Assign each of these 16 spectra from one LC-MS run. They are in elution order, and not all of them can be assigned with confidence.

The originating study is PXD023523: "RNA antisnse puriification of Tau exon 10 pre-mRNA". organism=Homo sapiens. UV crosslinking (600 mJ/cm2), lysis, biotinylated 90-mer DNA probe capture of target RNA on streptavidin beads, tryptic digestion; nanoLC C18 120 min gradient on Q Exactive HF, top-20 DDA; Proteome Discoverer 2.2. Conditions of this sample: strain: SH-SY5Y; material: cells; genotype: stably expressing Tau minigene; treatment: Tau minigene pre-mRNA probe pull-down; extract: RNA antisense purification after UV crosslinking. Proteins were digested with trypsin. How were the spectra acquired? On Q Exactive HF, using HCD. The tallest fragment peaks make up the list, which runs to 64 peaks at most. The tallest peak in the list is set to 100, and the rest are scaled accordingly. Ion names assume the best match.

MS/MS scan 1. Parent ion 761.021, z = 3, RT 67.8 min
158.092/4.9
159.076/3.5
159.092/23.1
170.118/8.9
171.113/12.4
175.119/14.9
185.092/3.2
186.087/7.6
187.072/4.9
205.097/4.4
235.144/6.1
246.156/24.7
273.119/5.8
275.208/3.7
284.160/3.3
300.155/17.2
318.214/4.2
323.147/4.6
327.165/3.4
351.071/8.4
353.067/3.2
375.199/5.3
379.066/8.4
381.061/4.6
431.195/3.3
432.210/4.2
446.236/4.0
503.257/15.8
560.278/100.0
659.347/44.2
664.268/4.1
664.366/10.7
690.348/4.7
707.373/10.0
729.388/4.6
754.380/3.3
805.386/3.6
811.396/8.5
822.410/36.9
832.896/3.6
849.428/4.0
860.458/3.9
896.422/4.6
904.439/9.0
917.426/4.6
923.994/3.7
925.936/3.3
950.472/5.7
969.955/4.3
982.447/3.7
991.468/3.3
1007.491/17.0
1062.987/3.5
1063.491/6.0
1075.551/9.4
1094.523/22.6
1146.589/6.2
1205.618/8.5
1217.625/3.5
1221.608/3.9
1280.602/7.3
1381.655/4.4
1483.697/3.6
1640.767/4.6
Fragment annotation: nothing assigned
Peptide call: unassigned

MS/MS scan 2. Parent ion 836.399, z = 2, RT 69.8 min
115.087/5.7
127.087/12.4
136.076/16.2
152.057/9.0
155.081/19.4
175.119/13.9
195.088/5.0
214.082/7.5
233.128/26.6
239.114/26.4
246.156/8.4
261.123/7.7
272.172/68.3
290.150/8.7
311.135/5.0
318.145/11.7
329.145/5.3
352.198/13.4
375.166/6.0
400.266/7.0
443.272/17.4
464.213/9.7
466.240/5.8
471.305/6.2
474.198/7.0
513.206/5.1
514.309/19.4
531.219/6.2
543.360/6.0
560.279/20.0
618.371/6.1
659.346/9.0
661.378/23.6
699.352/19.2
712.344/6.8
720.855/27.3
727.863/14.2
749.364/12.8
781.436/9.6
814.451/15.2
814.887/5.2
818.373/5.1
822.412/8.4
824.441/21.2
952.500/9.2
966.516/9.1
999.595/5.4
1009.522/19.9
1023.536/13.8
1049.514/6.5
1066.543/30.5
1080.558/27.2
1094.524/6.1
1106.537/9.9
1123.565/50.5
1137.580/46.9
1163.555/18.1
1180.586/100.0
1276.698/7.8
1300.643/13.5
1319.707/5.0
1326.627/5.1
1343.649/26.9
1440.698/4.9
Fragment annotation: int(GP-CO) 127.087; Imm-Y 136.076; int(GP) 155.081; y1 175.119; b3-H2O 214.082; int(PY-CO) 233.128; int(PY) 261.123; y2 272.172; b4-H2O 311.135; int(GPY) 318.145; b4 329.145; int(GPYG) 375.166; y3 443.272; b5-H2O 474.198; y4 514.309; b6-H2O 531.219; y5 661.378; y13-NH3++ 712.344; y13++ 720.855; y14++ 749.364; y6 824.441; y7 952.500; y8 1009.522; y9-NH3 1049.514; y9 1066.543; y10-NH3 1106.537; y10 1123.565; y11-NH3 1163.555; y11 1180.586; y12-NH3 1326.627; y12 1343.649; y13 1440.698
Peptide call: SSGPYGGGGQYFAK(carb)PR [0.90]
Formula: C74H106N22O23 | Matched intensity: 63% | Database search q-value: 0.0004

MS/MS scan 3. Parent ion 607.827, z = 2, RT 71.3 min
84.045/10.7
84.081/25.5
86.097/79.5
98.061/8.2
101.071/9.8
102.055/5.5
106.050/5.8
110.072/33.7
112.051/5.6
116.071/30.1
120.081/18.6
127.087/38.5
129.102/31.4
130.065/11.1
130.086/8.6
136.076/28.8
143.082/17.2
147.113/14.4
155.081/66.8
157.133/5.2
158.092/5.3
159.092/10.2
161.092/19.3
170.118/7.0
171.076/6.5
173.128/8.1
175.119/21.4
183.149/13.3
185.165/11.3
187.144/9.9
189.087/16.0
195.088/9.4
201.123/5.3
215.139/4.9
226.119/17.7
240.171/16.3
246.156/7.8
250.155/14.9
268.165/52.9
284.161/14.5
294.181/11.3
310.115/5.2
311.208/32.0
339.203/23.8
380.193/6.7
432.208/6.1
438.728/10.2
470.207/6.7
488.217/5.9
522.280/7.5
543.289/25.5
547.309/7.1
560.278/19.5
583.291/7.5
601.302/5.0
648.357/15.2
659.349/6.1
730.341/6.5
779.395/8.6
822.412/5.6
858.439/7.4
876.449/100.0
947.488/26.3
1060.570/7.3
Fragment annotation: Imm-E-H2O 84.045; Imm-K-NH3 84.081; Imm-L/I 86.097; Imm-E 102.055; a2 127.087; y1-H2O 129.102; y1-NH3 130.086; y1 147.113; b2 155.081; int(TI-CO) 187.144; int(TI) 215.139; a3 240.171; b3-H2O 250.155; b3 268.165; a4 311.208; b4 339.203; y8++ 438.728; int(PMTGT) 488.217; y10-NH3++ 522.280; y5 547.309; int(PMTGTI) 601.302; y6 648.357; y7 779.395; y8-H2O 858.439; y8 876.449; y9 947.488; y10 1060.570
Peptide call: GPLAPMTGTIEK [0.99]
Formula: C53H91N13O17S | Matched intensity: 58% | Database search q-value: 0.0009 | Peptide ends: one end was not made by the enzyme

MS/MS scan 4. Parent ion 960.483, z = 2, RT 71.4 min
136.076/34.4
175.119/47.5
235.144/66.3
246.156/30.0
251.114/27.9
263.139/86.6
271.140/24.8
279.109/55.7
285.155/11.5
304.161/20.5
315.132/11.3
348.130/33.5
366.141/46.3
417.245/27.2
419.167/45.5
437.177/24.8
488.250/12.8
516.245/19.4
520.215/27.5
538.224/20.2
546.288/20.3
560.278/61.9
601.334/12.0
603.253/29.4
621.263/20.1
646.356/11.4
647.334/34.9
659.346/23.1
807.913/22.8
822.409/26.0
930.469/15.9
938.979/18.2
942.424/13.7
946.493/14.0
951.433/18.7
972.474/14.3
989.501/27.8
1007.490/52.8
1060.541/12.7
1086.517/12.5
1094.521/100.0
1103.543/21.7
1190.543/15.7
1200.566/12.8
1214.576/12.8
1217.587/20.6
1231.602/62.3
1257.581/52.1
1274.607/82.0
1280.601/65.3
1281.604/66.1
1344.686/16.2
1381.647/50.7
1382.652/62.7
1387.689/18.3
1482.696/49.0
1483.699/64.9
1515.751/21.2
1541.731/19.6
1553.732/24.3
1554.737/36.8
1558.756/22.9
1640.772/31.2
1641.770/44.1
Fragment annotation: Imm-Y 136.076; y1 175.119; a2 235.144; b2 263.139; int(VGN) 271.140; int(GNL) 285.155; y2 304.161; y3 417.245; b5-NH3 516.245; y4 546.288; b6 646.356; y5 647.334; y8-NH3 972.474; y8 989.501; y9-NH3 1086.517; y9 1103.543; y10-NH3 1200.566; y10 1217.587; y11-NH3 1257.581; y11 1274.607; y12 1387.689; y14-NH3 1541.731; y14 1558.756
Peptide call: VYVGNLGNNGNK(carb)TELER [0.90]
Formula: C80H130N26O29 | Matched intensity: 34% | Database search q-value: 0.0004

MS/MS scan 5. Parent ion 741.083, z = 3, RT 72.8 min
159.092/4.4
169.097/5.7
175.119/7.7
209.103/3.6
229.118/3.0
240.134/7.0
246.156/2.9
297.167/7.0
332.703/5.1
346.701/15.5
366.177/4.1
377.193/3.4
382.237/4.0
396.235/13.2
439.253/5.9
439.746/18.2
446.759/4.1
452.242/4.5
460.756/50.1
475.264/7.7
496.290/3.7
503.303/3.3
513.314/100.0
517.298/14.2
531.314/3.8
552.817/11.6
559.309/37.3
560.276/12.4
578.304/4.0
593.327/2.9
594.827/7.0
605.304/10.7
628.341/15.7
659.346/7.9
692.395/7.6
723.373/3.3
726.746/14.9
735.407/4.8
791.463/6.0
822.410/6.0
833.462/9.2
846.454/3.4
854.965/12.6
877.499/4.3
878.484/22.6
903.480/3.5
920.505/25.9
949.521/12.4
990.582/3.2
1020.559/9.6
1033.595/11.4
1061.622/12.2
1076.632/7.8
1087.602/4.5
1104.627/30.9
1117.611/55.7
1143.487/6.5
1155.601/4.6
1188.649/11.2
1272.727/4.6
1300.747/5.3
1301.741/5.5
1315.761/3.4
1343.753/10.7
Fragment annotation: int(AP) 169.097; y1 175.119; int(AH) 209.103; int(VE) 229.118; int(APA) 240.134; b4++ 297.167; b5++ 346.701; int(HLD) 366.177; int(PAAH) 377.193; b6++ 396.235; y7++ 439.746; b7-NH3++ 452.242; b7++ 460.756; y8++ 475.264; y4-NH3 496.290; y4 513.314; b8++ 517.298; b9++ 552.817; y10++ 559.309; b4 593.327; y11++ 594.827; int(PAAHLD) 605.304; y5 628.341; b5 692.395; precursor-NH3+++ 735.407; b6 791.463; b15-NH3++ 846.454; b15++ 854.965; y7 878.484; b7 920.505; y8 949.521; y9 1020.559; b8 1033.595; a9 1076.632; b9-NH3 1087.602; b9 1104.627; y10 1117.611; y11 1188.649; b11 1272.727; y12 1301.741; a12 1315.761; b12 1343.753
Peptide call: RHQK(carb)VVEIAPAAHLDPQLR [0.85]
Formula: C97H161N33O27 | Matched intensity: 82% | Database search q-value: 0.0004

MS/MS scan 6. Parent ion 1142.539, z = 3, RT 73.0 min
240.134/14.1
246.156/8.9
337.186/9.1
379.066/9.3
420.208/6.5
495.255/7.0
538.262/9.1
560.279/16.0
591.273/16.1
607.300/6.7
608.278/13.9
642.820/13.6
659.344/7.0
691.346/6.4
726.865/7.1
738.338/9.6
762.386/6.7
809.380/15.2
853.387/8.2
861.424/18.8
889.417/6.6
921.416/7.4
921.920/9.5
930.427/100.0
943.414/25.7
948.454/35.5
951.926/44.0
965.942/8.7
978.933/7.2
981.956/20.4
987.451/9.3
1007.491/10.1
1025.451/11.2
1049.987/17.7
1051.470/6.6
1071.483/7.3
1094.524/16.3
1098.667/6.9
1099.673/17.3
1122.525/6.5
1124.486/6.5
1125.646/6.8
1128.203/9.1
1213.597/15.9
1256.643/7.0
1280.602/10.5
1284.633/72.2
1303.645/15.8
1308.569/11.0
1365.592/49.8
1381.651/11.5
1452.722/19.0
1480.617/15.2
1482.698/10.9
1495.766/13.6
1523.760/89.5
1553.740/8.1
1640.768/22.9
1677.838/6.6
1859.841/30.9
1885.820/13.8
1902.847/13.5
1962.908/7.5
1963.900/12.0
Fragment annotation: int(PAA) 240.134; int(PPAA) 337.186; y4 420.208; int(PGPK(carb)D) 538.262; y6 591.273; b13++ 607.300; b6 608.278; b14++ 642.820; b15++ 691.346; b16++ 726.865; y7 738.338; b17++ 762.386; y8 809.380; b9 861.424; y19-NH3++ 943.414; b10 948.454; y19++ 951.926; y20-NH3++ 978.933; y20++ 987.451; y10 1025.451; y22++ 1071.483; y34+++ 1094.524; b13 1213.597; a14 1256.643; b14 1284.633; y13 1308.569; y14 1365.592; b16 1452.722; y15 1480.617; a17 1495.766; b17 1523.760; b19 1677.838; y19-NH3 1885.820; y19 1902.847
Peptide call: GSTHPQPGVSPPAAPAAPGPK(carb)DGPGETDAFGNSEGK [0.40]

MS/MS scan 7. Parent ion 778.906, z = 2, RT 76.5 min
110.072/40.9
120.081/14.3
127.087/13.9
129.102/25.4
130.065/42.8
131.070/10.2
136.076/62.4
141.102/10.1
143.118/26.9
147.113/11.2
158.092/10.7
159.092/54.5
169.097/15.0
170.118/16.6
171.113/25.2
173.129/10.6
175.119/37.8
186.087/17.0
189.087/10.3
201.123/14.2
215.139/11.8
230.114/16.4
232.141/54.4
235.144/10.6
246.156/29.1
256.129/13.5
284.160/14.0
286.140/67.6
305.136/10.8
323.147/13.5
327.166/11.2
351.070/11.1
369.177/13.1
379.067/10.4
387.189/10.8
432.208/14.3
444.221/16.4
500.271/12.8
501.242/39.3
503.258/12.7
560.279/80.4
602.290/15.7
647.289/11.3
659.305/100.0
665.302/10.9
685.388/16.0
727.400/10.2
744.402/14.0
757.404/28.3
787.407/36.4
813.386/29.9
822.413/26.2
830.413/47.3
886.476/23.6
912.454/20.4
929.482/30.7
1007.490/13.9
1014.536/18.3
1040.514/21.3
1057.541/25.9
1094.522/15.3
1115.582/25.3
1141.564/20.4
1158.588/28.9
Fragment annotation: a2 143.118; y1-NH3 158.092; b2 171.113; y1 175.119; int(LT) 215.139; int(TQ) 230.114; y2 232.141; int(TGP) 256.129; b3 286.140; y4 444.221; b5 500.271; y5 501.242; y6 602.290; y7 659.305; b7 727.400; y8-NH3 813.386; y8 830.413; y9-NH3 912.454; y9 929.482; y10-NH3 1040.514; y10 1057.541; y11-NH3 1141.564; y11 1158.588
Peptide call: GIDLTQVK(carb)GTGPDGR [0.90]
Formula: C64H109N21O24 | Matched intensity: 45% | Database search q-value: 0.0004

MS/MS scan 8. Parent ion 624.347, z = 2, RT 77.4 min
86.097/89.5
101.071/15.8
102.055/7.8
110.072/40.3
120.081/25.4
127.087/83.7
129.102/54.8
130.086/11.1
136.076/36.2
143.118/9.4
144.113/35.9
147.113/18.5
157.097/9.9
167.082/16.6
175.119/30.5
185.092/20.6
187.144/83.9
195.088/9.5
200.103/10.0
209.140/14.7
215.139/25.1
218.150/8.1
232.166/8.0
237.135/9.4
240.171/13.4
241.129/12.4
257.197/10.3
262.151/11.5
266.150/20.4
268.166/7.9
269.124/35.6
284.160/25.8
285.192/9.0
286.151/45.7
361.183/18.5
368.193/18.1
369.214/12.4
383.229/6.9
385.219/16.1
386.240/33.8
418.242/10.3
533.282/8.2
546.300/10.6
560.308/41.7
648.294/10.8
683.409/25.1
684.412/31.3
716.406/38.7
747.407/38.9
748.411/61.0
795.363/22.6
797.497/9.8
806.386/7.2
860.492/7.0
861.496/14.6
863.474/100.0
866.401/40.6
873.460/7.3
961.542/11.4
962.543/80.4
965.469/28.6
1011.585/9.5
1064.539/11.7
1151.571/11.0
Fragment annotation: Imm-L/I 86.097; Imm-Q 101.071; Imm-F 120.081; y1 175.119; y2 262.151; b2-NH3 269.124; b2 286.151; b3-NH3 368.193; b3 385.219; y4 418.242; y5 546.300; y7 716.406; y8 863.474; y9 962.543
Peptide call: NK(carb)VFGLQGVSR [0.75]; alternatively (carb)-NKVFGLQGVSR [0.10]

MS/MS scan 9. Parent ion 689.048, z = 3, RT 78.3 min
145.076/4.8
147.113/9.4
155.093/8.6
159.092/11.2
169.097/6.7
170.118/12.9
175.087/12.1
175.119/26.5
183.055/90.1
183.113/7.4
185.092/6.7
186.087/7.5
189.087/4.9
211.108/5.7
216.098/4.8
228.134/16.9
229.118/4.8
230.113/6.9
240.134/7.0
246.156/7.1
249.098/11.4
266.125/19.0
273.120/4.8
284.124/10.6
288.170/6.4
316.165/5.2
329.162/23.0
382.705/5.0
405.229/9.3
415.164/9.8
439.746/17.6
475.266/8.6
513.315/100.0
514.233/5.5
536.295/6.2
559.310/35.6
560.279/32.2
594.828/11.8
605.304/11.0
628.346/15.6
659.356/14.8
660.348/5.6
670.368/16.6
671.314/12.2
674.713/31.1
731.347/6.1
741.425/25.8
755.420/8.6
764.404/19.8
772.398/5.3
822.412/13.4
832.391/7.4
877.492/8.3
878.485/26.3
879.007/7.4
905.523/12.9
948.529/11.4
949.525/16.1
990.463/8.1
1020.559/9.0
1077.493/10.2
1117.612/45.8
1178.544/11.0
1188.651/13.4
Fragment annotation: int(AP) 169.097; y1 175.119; int(VE-H2O) 211.108; int(VE) 229.118; int(APA) 240.134; b2-NH3 249.098; b2 266.125; b6++ 382.705; y7++ 439.746; y8++ 475.266; y4 513.315; b4 536.295; y10++ 559.310; y11++ 594.828; int(PAAHLD) 605.304; y5 628.346; y6 741.425; b6 764.404; b7 877.492; y7 878.485; b8 948.529; y8 949.525; y9 1020.559; y10 1117.612; y11 1188.651
Peptide call: HQK(carb)VVEIAPAAHLDPQLR [0.90]
Formula: C91H149N29O26 | Matched intensity: 49%

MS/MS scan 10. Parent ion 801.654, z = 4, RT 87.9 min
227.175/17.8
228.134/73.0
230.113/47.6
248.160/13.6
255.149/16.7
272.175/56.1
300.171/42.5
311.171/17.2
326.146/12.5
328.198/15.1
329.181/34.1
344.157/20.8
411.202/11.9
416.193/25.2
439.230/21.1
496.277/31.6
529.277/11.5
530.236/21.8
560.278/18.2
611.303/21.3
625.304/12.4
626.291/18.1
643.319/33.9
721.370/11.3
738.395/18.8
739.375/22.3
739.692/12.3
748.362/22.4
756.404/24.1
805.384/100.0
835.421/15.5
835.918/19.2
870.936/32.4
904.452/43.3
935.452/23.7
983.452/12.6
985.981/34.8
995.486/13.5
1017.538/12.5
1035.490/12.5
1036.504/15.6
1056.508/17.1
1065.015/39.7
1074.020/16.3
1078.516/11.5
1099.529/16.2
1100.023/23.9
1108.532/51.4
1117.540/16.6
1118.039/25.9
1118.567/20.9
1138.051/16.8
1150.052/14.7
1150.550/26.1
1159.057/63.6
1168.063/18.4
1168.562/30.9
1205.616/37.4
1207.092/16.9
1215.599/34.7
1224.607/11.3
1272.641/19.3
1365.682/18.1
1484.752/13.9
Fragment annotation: int(LL) 227.175; b2 228.134; int(TQ) 230.113; y2 248.160; int(WL-CO) 272.175; int(WL) 300.171; b3-H2O 311.171; int(NTQ-H2O) 326.146; b3 329.181; int(NTQ) 344.157; int(TQW) 416.193; b4-H2O 439.230; y4 496.277; int(TQWL) 529.277; int(NTQW) 530.236; y5 611.303; b5-H2O 625.304; b5-NH3 626.291; b5 643.319; b6-H2O 738.395; b6-NH3 739.375; y6 748.362; b6 756.404; y7 805.384; y15-H2O++ 835.421; y15-NH3++ 835.918; y16-H2O++ 870.936; y8 904.452; y17-H2O++ 935.452; y18-H2O++ 985.981; y9 1017.538; y19-H2O++ 1036.504; y20-H2O++ 1065.015; y20++ 1074.020; y21-H2O++ 1108.532; y21++ 1117.540; y21++ iso1 1118.039; y22-H2O++ 1159.057; y22++ 1168.063; y22++ iso1 1168.562; y11 1205.616; y23-H2O++ 1215.599; y23++ 1224.607; y24-NH3++ 1272.641; y25-NH3++ 1365.682
Peptide call: INTQWLLTSGTTEAN(-nh3)AWKSTLVGHDTFTK [0.65]

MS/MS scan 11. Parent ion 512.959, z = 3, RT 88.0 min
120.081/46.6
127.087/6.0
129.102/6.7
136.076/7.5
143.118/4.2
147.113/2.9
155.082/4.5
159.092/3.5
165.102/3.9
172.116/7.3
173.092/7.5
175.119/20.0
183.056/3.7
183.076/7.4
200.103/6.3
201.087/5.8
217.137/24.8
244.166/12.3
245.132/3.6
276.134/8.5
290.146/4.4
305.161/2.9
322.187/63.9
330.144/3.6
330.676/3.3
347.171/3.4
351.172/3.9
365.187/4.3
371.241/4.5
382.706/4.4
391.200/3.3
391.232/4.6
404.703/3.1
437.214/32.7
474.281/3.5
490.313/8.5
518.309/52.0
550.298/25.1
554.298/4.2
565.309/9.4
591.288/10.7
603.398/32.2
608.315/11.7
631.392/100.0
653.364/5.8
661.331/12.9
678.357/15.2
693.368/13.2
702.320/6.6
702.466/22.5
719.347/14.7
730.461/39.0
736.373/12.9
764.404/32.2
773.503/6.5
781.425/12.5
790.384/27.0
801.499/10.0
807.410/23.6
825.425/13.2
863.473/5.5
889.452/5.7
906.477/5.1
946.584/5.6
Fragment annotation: Imm-F 120.081; b2-NH3++ 127.087; y1 175.119; int(AQ) 200.103; y2-NH3 305.161; y2 322.187; b3 371.241; y3 437.214; a4 490.313; b4 518.309; y4-NH3 591.288; a5 603.398; y4 608.315; b5 631.392; a6 702.466; y5-NH3 719.347; b6 730.461; y5 736.373; a7 773.503; y6-NH3 790.384; b7 801.499; y6 807.410; y7-NH3 889.452; y7 906.477
Peptide call: RLTFLVAQK(carb)DFR [0.90]
Formula: C70H113N21O18 | Matched intensity: 64% | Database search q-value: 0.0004

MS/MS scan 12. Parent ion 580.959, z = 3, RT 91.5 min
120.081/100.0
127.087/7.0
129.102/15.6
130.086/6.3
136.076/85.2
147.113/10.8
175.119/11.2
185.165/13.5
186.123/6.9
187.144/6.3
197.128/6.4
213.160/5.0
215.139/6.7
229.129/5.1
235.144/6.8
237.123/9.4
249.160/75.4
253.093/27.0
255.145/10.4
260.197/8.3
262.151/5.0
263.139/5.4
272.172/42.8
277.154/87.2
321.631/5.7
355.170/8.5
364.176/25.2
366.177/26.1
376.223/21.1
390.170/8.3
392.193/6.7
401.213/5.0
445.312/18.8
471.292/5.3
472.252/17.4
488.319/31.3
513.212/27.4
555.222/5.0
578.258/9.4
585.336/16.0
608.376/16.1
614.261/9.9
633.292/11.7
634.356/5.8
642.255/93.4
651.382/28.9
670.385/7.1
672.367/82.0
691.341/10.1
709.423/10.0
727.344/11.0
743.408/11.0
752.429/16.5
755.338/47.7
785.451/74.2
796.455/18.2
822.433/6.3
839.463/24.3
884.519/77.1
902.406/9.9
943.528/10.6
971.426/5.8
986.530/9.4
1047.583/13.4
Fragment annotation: Imm-F 120.081; y1-H2O 129.102; y1-NH3 130.086; Imm-Y 136.076; y1 147.113; int(GK(carb)) 229.129; b2 253.093; y2 260.197; b5++ 321.631; b3 366.177; int(IM(ox)E) 390.170; int(YGK(carb)) 392.193; y4-NH3 471.292; y4 488.319; b4 513.212; b5-CH4SO 578.258; a5 614.261; y5-NH3 634.356; b5 642.255; y5 651.382; b6-CH4SO 691.341; a6 727.344; y6 752.429; b6 755.338; y7-NH3 822.433; y7 839.463; b7 902.406; b8-H2O 971.426; y8 986.530
Peptide call: DHIM(ox)EIFSTYGK(carb)IK [0.90]
Formula: C78H121N19O24S | Matched intensity: 47% | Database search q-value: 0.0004

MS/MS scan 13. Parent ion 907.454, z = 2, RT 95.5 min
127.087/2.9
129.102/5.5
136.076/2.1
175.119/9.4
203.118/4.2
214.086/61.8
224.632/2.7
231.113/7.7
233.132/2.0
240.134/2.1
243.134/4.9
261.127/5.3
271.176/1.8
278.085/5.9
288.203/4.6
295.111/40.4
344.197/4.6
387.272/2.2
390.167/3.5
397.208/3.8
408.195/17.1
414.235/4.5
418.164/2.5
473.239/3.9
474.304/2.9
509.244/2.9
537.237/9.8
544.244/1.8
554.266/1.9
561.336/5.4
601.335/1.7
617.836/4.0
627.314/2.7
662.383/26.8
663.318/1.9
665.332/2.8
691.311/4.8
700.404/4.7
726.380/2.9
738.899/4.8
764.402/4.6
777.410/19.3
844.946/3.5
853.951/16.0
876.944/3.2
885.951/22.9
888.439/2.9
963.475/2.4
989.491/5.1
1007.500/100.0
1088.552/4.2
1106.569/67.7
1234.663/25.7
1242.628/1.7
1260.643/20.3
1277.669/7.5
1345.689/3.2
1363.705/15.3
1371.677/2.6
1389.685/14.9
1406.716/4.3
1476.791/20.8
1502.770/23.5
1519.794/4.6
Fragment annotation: y1 175.119; b2-CH4SO 231.113; int(M(ox)L-CO) 233.132; int(LE) 243.134; int(M(ox)L) 261.127; y2-NH3 271.176; y2 288.203; b2 295.111; b3-CH4SO 344.197; y3 387.272; int(M(ox)LE) 390.167; b3 408.195; int(LEK(carb)) 414.235; b4-CH4SO 473.239; y4 474.304; a4 509.244; b4 537.237; y5 561.336; y6 662.383; b5-NH3 691.311; y7 777.410; y8-H2O 888.439; y9-H2O 989.491; y9 1007.500; y10-H2O 1088.552; y10 1106.569; y11-NH3 1260.643; y11 1277.669; y12-NH3 1389.685; y12 1406.716; y13-NH3 1502.770; y13 1519.794
Peptide call: FM(ox)LEK(carb)VTEDTSSVLR [0.90]
Formula: C77H128N20O28S | Matched intensity: 64% | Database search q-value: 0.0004

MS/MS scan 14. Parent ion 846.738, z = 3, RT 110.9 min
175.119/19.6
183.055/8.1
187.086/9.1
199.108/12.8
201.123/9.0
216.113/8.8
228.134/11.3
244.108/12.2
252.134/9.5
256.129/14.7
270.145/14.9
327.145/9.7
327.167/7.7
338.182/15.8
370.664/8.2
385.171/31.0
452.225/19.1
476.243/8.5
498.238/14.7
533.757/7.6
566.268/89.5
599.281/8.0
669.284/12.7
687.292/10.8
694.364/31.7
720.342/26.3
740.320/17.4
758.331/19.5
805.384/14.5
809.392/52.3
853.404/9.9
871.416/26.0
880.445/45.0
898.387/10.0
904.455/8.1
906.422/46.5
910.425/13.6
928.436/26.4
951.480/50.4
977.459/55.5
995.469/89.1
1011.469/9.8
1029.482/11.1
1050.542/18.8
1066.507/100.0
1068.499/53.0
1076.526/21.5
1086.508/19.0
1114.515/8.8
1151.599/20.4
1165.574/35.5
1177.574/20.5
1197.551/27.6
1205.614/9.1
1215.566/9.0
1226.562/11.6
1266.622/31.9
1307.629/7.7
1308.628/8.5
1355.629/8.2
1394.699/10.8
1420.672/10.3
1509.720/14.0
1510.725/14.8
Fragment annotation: y1 175.119; int(PAT-H2O) 252.134; int(SAP) 256.129; int(PAT) 270.145; int(SAPA) 327.167; y2 338.182; int(PATD) 385.171; y3 452.225; y7++ 476.243; y4 566.268; y5 694.364; y6 880.445; y7 951.480; y8 1050.542; y9 1151.599; y11 1394.699
Peptide call: DSAPATDGSGTALGWTVAWKNNYR [0.90]
Formula: C111H164N32O37 | Matched intensity: 29% | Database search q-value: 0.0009 | Peptide ends: one end was not made by the enzyme

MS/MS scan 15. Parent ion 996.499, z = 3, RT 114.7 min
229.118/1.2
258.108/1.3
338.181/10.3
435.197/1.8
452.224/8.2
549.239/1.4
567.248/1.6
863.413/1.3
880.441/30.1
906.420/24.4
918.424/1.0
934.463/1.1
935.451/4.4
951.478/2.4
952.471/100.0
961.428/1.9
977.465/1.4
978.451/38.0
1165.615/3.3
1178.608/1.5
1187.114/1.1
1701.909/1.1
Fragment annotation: b2 229.118; y21-NH3++ 1178.608; y21++ 1187.114
Peptide call: VEEQEPELTSTPNFVVEVIKNDDGK(carb)K [0.10]; alternatively VEEQEPELTSTPNFVVEVIK(carb)NDDGKK [0.10]; alternatively VEEQEPELTSTPNFVVEVIKNDDGKK(carb) [0.05]

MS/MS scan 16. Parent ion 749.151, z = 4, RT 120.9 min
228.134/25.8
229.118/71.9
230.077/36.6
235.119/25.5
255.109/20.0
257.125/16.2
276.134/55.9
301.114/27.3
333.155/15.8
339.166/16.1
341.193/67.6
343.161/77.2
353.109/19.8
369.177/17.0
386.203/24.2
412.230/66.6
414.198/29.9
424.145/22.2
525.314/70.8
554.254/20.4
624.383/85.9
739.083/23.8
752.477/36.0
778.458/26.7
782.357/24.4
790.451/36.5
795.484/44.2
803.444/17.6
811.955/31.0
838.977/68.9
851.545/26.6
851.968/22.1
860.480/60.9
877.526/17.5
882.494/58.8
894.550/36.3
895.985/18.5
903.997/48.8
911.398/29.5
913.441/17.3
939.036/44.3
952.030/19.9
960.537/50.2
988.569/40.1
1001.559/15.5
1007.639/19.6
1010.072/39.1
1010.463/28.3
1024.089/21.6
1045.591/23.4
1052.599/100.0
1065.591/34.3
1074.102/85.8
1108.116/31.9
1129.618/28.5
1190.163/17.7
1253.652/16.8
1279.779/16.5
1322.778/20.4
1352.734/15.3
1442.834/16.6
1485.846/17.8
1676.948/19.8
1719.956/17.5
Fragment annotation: int(GAV) 228.134; b2 229.118; int(DN) 230.077; int(PH) 235.119; int(QGA) 257.125; int(FQ) 276.134; int(DNA) 301.114; int(FQG) 333.155; y3 341.193; b3 343.161; a4 386.203; y4 412.230; b4 414.198; y5 525.314; b6-H2O 554.254; y6 624.383; y7-NH3 778.458; y7 795.484; y14-NH3++ 803.444; y14++ 811.955; y15-NH3++ 851.968; y15++ 860.480; y8-NH3 877.526; y8 894.550; y16++ 903.997; y17-NH3++ 952.030; y17++ 960.537; y18-NH3++ 1001.559; y9 1007.639; y18++ 1010.072; y19++ 1045.591; y20-NH3++ 1065.591; y20++ 1074.102; y21-NH3++ 1129.618; y12 1322.778; y13 1485.846; y15 1719.956
Peptide call: LDNASAFQGAVISPHYDSLLVK(carb)VIAHGK [0.90]
Formula: C135H213N37O40 | Matched intensity: 63% | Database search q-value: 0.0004